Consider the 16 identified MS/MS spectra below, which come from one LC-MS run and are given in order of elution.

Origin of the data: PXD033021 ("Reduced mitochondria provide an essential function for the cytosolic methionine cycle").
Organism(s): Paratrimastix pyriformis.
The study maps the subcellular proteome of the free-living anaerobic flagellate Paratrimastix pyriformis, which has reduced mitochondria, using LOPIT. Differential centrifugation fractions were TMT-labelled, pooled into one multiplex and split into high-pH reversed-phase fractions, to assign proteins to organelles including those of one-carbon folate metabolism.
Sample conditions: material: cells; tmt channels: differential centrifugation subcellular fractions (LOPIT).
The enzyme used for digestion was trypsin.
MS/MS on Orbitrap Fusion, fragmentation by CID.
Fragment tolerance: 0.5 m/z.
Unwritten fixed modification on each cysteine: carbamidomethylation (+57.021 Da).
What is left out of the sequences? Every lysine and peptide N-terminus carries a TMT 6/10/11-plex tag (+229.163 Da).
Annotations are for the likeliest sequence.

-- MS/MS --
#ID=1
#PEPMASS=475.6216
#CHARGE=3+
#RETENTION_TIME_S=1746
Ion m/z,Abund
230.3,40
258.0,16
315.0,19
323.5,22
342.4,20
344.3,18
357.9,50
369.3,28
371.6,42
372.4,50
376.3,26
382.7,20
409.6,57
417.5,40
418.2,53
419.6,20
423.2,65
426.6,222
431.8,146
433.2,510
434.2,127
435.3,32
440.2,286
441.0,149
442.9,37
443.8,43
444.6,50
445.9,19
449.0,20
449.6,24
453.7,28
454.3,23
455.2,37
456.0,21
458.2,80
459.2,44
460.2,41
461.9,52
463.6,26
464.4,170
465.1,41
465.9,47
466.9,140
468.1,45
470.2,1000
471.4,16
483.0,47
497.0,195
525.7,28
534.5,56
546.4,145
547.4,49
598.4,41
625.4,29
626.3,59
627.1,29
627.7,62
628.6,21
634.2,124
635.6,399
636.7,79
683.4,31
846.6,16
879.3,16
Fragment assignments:
| m/z | ion |
|---|---|
| 376.3 | y1 |
| 433.2 | y2 |
| 546.4 | y3 |
| 683.4 | y4 |
| 440.2 | b5^2+ |
| 497.0 | b6^2+ |
| 434.2 | y2 iso1 |
| 547.4 | y3 iso1 |
Putative peptide: RQNNHIGK
Certainty: 98%
Bond coverage: 4 of 7
Protein's organism: Paratrimastix pyriformis
Measured neutral mass: 1423.843 Da

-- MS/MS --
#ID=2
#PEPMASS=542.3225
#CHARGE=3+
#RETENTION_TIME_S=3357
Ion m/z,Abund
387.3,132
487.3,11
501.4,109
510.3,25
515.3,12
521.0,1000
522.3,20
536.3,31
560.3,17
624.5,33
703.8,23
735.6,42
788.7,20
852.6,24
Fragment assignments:
| m/z | ion |
|---|---|
| 624.5 | y3 |
| 852.6 | y5 |
| 387.3 | b3^2+ |
| 501.4 | b5^2+ |
| 536.3 | precursor-H2O^3+ |
Putative peptide: KADIDM(ox)TK
Certainty: 90%
Bond coverage: 2 of 7
Protein's organism: Paratrimastix pyriformis
Measured neutral mass: 1623.946 Da

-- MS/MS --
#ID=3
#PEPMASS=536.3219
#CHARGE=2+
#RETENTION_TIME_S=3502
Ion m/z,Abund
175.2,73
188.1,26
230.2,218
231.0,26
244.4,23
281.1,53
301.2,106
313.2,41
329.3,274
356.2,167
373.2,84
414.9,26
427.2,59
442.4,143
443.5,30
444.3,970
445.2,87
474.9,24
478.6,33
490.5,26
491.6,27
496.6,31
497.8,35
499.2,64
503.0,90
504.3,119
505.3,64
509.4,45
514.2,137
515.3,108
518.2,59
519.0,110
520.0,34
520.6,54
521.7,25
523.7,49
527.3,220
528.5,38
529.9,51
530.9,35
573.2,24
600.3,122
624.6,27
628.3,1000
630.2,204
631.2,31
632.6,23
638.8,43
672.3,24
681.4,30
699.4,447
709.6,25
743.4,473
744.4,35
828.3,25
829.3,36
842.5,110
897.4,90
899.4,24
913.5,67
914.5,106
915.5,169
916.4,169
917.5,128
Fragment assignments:
| m/z | ion |
|---|---|
| 175.2 | y1 |
| 373.2 | y3 |
| 444.3 | y4 |
| 573.2 | y5 |
| 630.2 | y6 |
| 743.4 | y7 |
| 329.3 | b1 |
| 442.4 | b2 |
| 628.3 | b4 |
| 699.4 | b5 |
| 897.4 | b7 |
| 356.2 | y3-NH3 |
| 427.2 | y4-NH3 |
| 681.4 | b5-H2O |
| 301.2 | a1 |
| 600.3 | a4 |
| 527.3 | precursor-H2O^2+ |
| 443.5 | b2 iso1 |
| 445.2 | y4 iso1 |
| 631.2 | y6 iso1 |
| 744.4 | y7 iso1 |
Putative peptide: VIGEAPTR
Certainty: 99%
Bond coverage: 6 of 7
Protein's organism: Paratrimastix pyriformis
Measured neutral mass: 1070.629 Da

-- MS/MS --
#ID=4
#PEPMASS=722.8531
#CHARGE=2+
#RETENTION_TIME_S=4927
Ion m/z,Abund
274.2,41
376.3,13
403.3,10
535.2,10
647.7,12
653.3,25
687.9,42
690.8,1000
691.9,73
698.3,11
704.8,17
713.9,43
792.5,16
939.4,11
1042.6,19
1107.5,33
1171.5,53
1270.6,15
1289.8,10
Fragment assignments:
| m/z | ion |
|---|---|
| 274.2 | y2 |
| 403.3 | y3 |
| 653.3 | b3 |
| 1042.6 | b6 |
| 1171.5 | b7 |
| 1270.6 | b8 |
| 713.9 | precursor-H2O^2+ |
Putative peptide: EM(ox)FPYEEVR
Certainty: 90%
Bond coverage: 4 of 8
Protein's organism: Paratrimastix pyriformis
Measured neutral mass: 1443.692 Da

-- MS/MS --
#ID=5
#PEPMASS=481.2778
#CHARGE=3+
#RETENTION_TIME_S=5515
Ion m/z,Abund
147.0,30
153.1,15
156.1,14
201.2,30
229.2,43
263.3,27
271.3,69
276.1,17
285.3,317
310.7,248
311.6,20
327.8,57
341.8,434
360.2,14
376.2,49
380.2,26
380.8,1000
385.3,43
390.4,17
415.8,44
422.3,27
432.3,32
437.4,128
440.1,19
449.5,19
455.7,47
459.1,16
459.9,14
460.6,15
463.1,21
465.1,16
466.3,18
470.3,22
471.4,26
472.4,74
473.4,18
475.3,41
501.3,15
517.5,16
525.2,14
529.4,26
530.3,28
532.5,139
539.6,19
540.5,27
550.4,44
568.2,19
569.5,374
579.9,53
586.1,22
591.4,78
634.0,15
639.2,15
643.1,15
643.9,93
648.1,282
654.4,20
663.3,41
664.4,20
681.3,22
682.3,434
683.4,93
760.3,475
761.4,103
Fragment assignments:
| m/z | ion |
|---|---|
| 385.3 | y3 |
| 532.5 | y4 |
| 663.3 | y5 |
| 760.3 | y6 |
| 380.8 | y6^2+ |
| 437.4 | y7^2+ |
| 432.3 | b2 |
| 569.5 | b3 |
| 285.3 | b3^2+ |
| 682.3 | b4 |
| 341.8 | b4^2+ |
| 529.4 | b7^2+ |
| 683.4 | b4 iso1 |
| 761.4 | y6 iso1 |
Putative peptide: TTHLPMFPIR
Certainty: 99%
Bond coverage: 6 of 9
Protein's organism: Paratrimastix pyriformis
Measured neutral mass: 1440.812 Da

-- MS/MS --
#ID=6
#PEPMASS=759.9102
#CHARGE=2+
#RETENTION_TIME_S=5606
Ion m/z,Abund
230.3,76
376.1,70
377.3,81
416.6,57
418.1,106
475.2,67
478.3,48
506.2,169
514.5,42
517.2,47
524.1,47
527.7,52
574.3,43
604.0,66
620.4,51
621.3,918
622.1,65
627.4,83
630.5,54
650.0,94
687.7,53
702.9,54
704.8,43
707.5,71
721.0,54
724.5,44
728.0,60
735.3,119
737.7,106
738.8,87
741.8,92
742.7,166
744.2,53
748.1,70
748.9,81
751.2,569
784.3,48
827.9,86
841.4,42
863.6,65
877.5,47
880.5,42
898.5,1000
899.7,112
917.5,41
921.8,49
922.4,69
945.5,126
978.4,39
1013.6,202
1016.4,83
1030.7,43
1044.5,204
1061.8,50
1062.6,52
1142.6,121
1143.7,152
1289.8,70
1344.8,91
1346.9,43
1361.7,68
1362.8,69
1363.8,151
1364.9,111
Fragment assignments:
| m/z | ion |
|---|---|
| 376.1 | y3 |
| 475.2 | y4 |
| 574.3 | y5 |
| 841.4 | y8 |
| 898.5 | y9 |
| 1013.6 | y10 |
| 1142.6 | y11 |
| 377.3 | b1 |
| 506.2 | b2 |
| 621.3 | b3 |
| 735.3 | b5 |
| 945.5 | b7 |
| 1044.5 | b8 |
| 1143.7 | b9 |
| 1344.8 | b11 |
| 880.5 | y9-H2O |
| 478.3 | a2 |
| 707.5 | a5 |
| 917.5 | a7 |
| 751.2 | precursor-H2O^2+ |
Putative peptide: FEDGGPLVVSNR
Certainty: 99%
Bond coverage: 9 of 11
Protein's organism: Paratrimastix pyriformis
Measured neutral mass: 1517.806 Da

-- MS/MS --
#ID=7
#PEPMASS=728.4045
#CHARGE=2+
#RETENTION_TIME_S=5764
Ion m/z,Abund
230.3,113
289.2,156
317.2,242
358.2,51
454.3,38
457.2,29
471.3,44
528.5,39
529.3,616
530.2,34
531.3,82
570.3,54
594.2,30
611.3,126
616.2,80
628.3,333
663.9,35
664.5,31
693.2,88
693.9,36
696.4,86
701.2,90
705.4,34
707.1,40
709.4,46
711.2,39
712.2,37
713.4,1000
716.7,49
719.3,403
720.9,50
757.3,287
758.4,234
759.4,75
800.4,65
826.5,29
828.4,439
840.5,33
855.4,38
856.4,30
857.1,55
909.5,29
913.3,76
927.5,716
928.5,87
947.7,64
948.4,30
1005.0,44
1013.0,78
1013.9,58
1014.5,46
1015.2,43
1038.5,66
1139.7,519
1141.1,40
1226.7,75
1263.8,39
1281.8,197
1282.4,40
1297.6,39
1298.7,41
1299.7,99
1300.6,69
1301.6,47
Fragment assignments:
| m/z | ion |
|---|---|
| 531.3 | y5 |
| 628.3 | y6 |
| 840.5 | y8 |
| 927.5 | y9 |
| 1139.7 | y11 |
| 570.3 | y11^2+ |
| 317.2 | b1 |
| 529.3 | b3 |
| 616.2 | b4 |
| 828.4 | b6 |
| 1038.5 | b8 |
| 1281.8 | b11 |
| 611.3 | y6-NH3 |
| 709.4 | y7-H2O |
| 909.5 | y9-H2O |
| 1263.8 | b11-H2O |
| 289.2 | a1 |
| 800.4 | a6 |
| 719.3 | precursor-H2O^2+ |
| 530.2 | b3 iso1 |
| 928.5 | y9 iso1 |
Putative peptide: SPDSLVPLGADR
Certainty: 99%
Bond coverage: 7 of 11
Protein's organism: Paratrimastix pyriformis
Measured neutral mass: 1454.794 Da

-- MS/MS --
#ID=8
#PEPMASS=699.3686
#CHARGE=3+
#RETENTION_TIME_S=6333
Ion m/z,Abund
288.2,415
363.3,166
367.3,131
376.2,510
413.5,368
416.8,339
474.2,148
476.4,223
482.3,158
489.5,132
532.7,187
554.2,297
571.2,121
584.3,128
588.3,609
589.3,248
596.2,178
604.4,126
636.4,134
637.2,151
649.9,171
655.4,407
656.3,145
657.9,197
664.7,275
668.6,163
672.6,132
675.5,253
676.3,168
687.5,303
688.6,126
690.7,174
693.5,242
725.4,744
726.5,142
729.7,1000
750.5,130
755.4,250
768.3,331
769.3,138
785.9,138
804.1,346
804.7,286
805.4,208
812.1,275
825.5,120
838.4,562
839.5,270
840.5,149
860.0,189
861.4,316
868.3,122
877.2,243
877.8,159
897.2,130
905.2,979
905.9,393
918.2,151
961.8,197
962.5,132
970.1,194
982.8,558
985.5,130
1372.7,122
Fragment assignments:
| m/z | ion |
|---|---|
| 288.2 | y2 |
| 474.2 | y4 |
| 588.3 | y5 |
| 725.4 | y6 |
| 363.3 | y6^2+ |
| 838.4 | y7 |
| 476.4 | y8^2+ |
| 636.4 | y10^2+ |
| 664.7 | y11^2+ |
| 877.2 | y15^2+ |
| 554.2 | b3 |
| 655.4 | b4 |
| 768.3 | b5 |
| 825.5 | b6 |
| 985.5 | b7 |
| 812.1 | b12^2+ |
| 905.2 | b14^2+ |
| 961.8 | b15^2+ |
| 571.2 | y5-NH3 |
| 750.5 | b5-H2O |
| 693.5 | precursor-H2O^3+ |
| 589.3 | y5 iso1 |
| 656.3 | b4 iso1 |
| 726.5 | y6 iso1 |
| 769.3 | b5 iso1 |
| 839.5 | y7 iso1 |
Putative peptide: NPITIGCCIIHNGELR
Certainty: 99%
Bond coverage: 13 of 15
Protein's organism: Paratrimastix pyriformis
Measured neutral mass: 2095.084 Da

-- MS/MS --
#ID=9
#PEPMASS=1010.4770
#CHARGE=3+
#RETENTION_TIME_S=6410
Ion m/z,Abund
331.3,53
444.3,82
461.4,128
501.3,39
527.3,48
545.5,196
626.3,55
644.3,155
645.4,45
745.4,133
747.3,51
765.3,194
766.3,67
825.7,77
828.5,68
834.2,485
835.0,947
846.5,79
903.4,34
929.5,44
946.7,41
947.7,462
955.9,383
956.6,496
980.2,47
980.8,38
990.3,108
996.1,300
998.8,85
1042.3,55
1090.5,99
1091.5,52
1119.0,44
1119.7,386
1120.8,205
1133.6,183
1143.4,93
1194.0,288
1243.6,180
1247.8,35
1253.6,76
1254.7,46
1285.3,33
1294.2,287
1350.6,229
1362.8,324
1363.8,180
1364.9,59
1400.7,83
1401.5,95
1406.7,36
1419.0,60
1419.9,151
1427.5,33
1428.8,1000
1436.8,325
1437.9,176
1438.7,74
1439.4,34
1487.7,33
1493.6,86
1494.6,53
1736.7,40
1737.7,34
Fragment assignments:
| m/z | ion |
|---|---|
| 765.3 | y6 |
| 461.4 | y7^2+ |
| 834.2 | y13^2+ |
| 955.9 | y15^2+ |
| 1042.3 | y17^2+ |
| 1143.4 | y19^2+ |
| 1194.0 | y20^2+ |
| 1350.6 | y23^2+ |
| 331.3 | b1 |
| 444.3 | b2 |
| 545.5 | b3 |
| 644.3 | b4 |
| 745.4 | b5 |
| 846.5 | b6 |
| 947.7 | b7 |
| 1119.7 | b9 |
| 1247.8 | b10 |
| 1362.8 | b11 |
| 990.3 | b16^2+ |
| 747.3 | y6-H2O |
| 903.4 | y7-H2O |
| 1090.5 | y9-NH3 |
| 1400.7 | y11-NH3 |
| 1487.7 | y12-NH3 |
| 527.3 | b3-H2O |
| 828.5 | b6-H2O |
| 929.5 | b7-H2O |
| 645.4 | b4 iso1 |
| 766.3 | y6 iso1 |
| 1091.5 | y9-NH3 iso1 |
| 1120.8 | b9 iso1 |
| 1363.8 | b11 iso1 |
Putative peptide: TLTVTTTGDQDYSFYGERPCAFDR
Certainty: 99%
Bond coverage: 13 of 23
Protein's organism: Paratrimastix pyriformis
Measured neutral mass: 3028.409 Da

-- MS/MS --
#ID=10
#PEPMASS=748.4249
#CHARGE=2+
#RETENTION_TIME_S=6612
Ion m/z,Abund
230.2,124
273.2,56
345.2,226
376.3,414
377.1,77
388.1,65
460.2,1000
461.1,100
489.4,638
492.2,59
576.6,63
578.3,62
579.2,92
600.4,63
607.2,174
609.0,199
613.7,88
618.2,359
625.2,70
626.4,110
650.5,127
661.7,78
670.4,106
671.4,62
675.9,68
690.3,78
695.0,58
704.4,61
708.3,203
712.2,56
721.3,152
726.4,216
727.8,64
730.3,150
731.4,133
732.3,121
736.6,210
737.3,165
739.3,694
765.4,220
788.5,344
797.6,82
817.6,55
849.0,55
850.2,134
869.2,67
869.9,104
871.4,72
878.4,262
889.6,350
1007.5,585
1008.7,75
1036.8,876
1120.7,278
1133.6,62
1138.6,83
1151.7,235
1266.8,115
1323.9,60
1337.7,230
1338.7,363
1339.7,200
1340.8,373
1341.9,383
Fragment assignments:
| m/z | ion |
|---|---|
| 376.3 | y1 |
| 489.4 | y2 |
| 618.2 | y3 |
| 788.5 | y5 |
| 889.6 | y6 |
| 1036.8 | y7 |
| 1151.7 | y8 |
| 576.6 | y8^2+ |
| 345.2 | b1 |
| 460.2 | b2 |
| 607.2 | b3 |
| 708.3 | b4 |
| 765.4 | b5 |
| 878.4 | b6 |
| 1007.5 | b7 |
| 1120.7 | b8 |
| 600.4 | y3-H2O |
| 871.4 | y6-H2O |
| 1133.6 | y8-H2O |
| 690.3 | b4-H2O |
| 579.2 | a3 |
| 737.3 | a5 |
| 739.3 | precursor-H2O^2+ |
| 461.1 | b2 iso1 |
| 1008.7 | b7 iso1 |
Putative peptide: DDFTGIELK
Certainty: 99%
Bond coverage: 8 of 8
Measured neutral mass: 1494.835 Da

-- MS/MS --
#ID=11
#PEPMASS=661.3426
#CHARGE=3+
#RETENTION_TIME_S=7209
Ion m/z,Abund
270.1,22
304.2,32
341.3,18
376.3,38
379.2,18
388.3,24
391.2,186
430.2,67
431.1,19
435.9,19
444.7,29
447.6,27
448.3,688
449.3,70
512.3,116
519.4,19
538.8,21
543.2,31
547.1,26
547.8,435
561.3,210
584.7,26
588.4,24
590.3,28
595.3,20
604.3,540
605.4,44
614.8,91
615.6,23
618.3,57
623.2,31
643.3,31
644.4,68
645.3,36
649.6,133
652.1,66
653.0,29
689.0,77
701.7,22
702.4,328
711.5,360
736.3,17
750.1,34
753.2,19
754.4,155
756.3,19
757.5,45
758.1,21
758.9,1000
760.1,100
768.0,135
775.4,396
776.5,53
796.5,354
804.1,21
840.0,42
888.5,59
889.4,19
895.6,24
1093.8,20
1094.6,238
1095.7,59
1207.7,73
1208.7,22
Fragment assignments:
| m/z | ion |
|---|---|
| 304.2 | y2 |
| 391.2 | y3 |
| 448.3 | y4 |
| 561.3 | y5 |
| 775.4 | y7 |
| 388.3 | y7^2+ |
| 888.5 | y8 |
| 444.7 | y8^2+ |
| 614.8 | y12^2+ |
| 623.2 | b3 |
| 754.4 | b4 |
| 512.3 | b7^2+ |
| 1094.6 | b8 |
| 547.8 | b8^2+ |
| 1207.7 | b9 |
| 604.3 | b9^2+ |
| 711.5 | b11^2+ |
| 768.0 | b12^2+ |
| 796.5 | b13^2+ |
| 840.0 | b14^2+ |
| 430.2 | y4-H2O |
| 543.2 | y5-H2O |
| 644.4 | y6-H2O |
| 757.5 | y7-H2O |
| 538.8 | b8-H2O^2+ |
| 702.4 | b11-H2O^2+ |
| 758.9 | b12-H2O^2+ |
| 431.1 | y4-H2O iso1 |
| 449.3 | y4 iso1 |
| 776.5 | y7 iso1 |
| 889.4 | y8 iso1 |
| 1095.7 | b8 iso1 |
| 1208.7 | b9 iso1 |
Putative peptide: TYEMPDGAIITLGSER
Certainty: 99%
Bond coverage: 9 of 15
Protein's organism: Paratrimastix pyriformis
Measured neutral mass: 1981.006 Da

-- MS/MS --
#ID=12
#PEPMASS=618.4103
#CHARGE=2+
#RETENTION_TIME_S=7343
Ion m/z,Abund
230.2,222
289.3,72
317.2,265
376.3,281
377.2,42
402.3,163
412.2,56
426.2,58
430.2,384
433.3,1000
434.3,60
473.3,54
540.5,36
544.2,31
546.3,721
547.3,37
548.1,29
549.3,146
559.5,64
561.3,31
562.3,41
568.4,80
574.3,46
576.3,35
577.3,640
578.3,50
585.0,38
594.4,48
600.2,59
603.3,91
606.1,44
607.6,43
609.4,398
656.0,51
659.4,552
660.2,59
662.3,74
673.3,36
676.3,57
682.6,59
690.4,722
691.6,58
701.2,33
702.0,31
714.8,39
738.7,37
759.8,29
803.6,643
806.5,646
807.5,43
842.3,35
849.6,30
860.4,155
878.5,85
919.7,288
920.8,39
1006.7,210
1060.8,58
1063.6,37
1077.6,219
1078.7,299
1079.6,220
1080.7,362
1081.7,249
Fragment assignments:
| m/z | ion |
|---|---|
| 376.3 | y1 |
| 433.3 | y2 |
| 546.3 | y3 |
| 659.4 | y4 |
| 806.5 | y5 |
| 919.7 | y6 |
| 317.2 | b1 |
| 430.2 | b2 |
| 577.3 | b3 |
| 690.4 | b4 |
| 803.6 | b5 |
| 860.4 | b6 |
| 412.2 | b2-H2O |
| 289.3 | a1 |
| 402.3 | a2 |
| 549.3 | a3 |
| 609.4 | precursor-H2O^2+ |
| 377.2 | y1 iso1 |
| 434.3 | y2 iso1 |
| 547.3 | y3 iso1 |
| 578.3 | b3 iso1 |
| 691.6 | b4 iso1 |
| 807.5 | y5 iso1 |
| 920.8 | y6 iso1 |
Putative peptide: SLFLLGK
Certainty: 99%
Bond coverage: 6 of 6
Protein's organism: Paratrimastix pyriformis
Measured neutral mass: 1234.806 Da

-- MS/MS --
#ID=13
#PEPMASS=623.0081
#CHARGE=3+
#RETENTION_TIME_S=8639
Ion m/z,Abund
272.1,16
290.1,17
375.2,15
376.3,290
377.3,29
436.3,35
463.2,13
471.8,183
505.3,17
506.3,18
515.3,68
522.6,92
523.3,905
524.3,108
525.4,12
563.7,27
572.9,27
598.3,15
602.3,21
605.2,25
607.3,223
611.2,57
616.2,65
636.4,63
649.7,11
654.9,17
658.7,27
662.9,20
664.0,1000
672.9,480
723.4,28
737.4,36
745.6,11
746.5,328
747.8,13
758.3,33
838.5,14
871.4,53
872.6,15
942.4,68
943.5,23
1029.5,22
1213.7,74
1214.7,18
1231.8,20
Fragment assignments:
| m/z | ion |
|---|---|
| 376.3 | y1 |
| 523.3 | y2 |
| 636.4 | y3 |
| 723.4 | y4 |
| 838.5 | y5 |
| 611.2 | b3 |
| 758.3 | b4 |
| 871.4 | b5 |
| 436.3 | b5^2+ |
| 942.4 | b6 |
| 471.8 | b6^2+ |
| 1029.5 | b7 |
| 515.3 | b7^2+ |
| 572.9 | b8^2+ |
| 616.2 | b9^2+ |
| 672.9 | b10^2+ |
| 746.5 | b11^2+ |
| 563.7 | b8-H2O^2+ |
| 607.3 | b9-H2O^2+ |
| 664.0 | b10-H2O^2+ |
| 737.4 | b11-H2O^2+ |
| 377.3 | y1 iso1 |
| 524.3 | y2 iso1 |
| 872.6 | b5 iso1 |
| 943.5 | b6 iso1 |
Putative peptide: YSMFLASDSLFK
Certainty: 99%
Bond coverage: 9 of 11
Protein's organism: Paratrimastix pyriformis
Measured neutral mass: 1866.002 Da

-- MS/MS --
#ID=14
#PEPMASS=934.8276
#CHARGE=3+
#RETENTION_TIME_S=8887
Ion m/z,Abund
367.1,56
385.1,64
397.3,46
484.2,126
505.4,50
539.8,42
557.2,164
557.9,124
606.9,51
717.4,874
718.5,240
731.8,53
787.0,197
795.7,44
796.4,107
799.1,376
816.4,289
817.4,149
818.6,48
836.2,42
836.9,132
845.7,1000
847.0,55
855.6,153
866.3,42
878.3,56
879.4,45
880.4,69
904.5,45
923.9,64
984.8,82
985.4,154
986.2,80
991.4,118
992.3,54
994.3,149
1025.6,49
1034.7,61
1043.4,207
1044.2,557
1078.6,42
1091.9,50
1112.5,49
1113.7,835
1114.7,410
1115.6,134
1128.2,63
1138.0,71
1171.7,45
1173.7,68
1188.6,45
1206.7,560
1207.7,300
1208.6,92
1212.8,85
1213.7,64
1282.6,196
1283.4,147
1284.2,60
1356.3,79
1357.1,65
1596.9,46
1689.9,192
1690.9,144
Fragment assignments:
| m/z | ion |
|---|---|
| 505.4 | y2 |
| 717.4 | y4 |
| 816.4 | y5 |
| 1113.7 | y8 |
| 1212.8 | y9 |
| 606.9 | y9^2+ |
| 1596.9 | y13 |
| 799.1 | y13^2+ |
| 878.3 | b6 |
| 991.4 | b7 |
| 1078.6 | b8 |
| 1206.7 | b9 |
| 731.8 | b12^2+ |
| 1689.9 | b14 |
| 845.7 | b14^2+ |
| 994.3 | b17^2+ |
| 1043.4 | b18^2+ |
| 1188.6 | b9-H2O |
| 787.0 | b13-H2O^2+ |
| 1034.7 | b18-H2O^2+ |
| 836.9 | b14-H2O^2+ or b14-NH3^2+ |
| 718.5 | y4 iso1 |
| 817.4 | y5 iso1 |
| 992.3 | b7 iso1 |
| 1114.7 | y8 iso1 |
| 1207.7 | b9 iso1 |
| 1213.7 | y9 iso1 |
| 1690.9 | b14 iso1 |
Putative peptide: MPDFSALSQPGTEVPSLVPDEK
Certainty: 90%
Bond coverage: 10 of 21
Protein's organism: Paratrimastix pyriformis
Measured neutral mass: 2801.461 Da

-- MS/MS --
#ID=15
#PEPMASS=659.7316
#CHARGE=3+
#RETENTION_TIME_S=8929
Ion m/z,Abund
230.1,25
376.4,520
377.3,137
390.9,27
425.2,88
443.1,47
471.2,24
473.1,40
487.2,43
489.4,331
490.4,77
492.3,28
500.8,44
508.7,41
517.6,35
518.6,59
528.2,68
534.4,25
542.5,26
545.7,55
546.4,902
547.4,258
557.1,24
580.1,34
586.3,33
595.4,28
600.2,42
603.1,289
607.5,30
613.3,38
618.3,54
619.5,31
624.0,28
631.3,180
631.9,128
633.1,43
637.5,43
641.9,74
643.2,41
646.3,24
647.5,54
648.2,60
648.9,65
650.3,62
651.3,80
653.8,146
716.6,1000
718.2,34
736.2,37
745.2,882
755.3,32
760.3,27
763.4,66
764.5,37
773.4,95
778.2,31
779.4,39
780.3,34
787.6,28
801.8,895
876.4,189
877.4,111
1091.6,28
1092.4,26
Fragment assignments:
| m/z | ion |
|---|---|
| 376.4 | y1 |
| 489.4 | y2 |
| 546.4 | y3 |
| 773.4 | y6 |
| 487.2 | b3 |
| 650.3 | b4 |
| 763.4 | b5 |
| 876.4 | b6 |
| 1091.6 | b9 |
| 603.1 | b10^2+ |
| 631.3 | b11^2+ |
| 716.6 | b13^2+ |
| 745.2 | b14^2+ |
| 801.8 | b15^2+ |
| 651.3 | b12-H2O^2+ or b12-NH3^2+ |
| 653.8 | precursor-H2O^3+ |
| 377.3 | y1 iso1 |
| 490.4 | y2 iso1 |
| 547.4 | y3 iso1 |
| 764.5 | b5 iso1 |
| 877.4 | b6 iso1 |
Putative peptide: DAAYLITGGLGGLGLK
Certainty: 99%
Bond coverage: 10 of 15
Protein's organism: Paratrimastix pyriformis
Measured neutral mass: 1976.173 Da

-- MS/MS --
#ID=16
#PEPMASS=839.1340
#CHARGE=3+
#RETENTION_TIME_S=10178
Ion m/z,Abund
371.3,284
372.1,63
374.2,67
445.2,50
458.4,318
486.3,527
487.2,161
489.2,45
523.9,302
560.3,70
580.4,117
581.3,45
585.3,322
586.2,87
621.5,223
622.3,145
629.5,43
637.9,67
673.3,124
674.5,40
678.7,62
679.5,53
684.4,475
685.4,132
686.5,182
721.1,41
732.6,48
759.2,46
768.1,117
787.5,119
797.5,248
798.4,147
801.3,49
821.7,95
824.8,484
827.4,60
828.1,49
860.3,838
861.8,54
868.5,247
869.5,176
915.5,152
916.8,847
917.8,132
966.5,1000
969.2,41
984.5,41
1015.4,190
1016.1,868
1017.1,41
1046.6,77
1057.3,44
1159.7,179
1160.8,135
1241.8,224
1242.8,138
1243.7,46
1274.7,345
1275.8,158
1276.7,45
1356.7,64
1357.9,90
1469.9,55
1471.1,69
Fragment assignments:
| m/z | ion |
|---|---|
| 371.3 | y3 |
| 486.3 | y4 |
| 585.3 | y5 |
| 684.4 | y6 |
| 797.5 | y7 |
| 868.5 | y8 |
| 1241.8 | y11 |
| 621.5 | y11^2+ |
| 1356.7 | y12 |
| 1469.9 | y13 |
| 560.3 | b3 |
| 673.3 | b4 |
| 787.5 | b5 |
| 915.5 | b6 |
| 458.4 | b6^2+ |
| 1046.6 | b7 |
| 523.9 | b7^2+ |
| 1159.7 | b8 |
| 580.4 | b8^2+ |
| 1274.7 | b9 |
| 686.5 | b10^2+ |
| 768.1 | b11^2+ |
| 824.8 | b12^2+ |
| 860.3 | b13^2+ |
| 916.8 | b14^2+ |
| 966.5 | b15^2+ |
| 1015.4 | b16^2+ |
| 372.1 | y3 iso1 |
| 487.2 | y4 iso1 |
| 586.2 | y5 iso1 |
| 674.5 | b4 iso1 |
| 685.4 | y6 iso1 |
| 798.4 | y7 iso1 |
| 869.5 | y8 iso1 |
| 1160.8 | b8 iso1 |
| 1242.8 | y11 iso1 |
| 1275.8 | b9 iso1 |
Putative peptide: TQTLNQMLDPYLAIVVDPVR
Certainty: 99%
Bond coverage: 15 of 19
Protein's organism: Paratrimastix pyriformis
Measured neutral mass: 2514.380 Da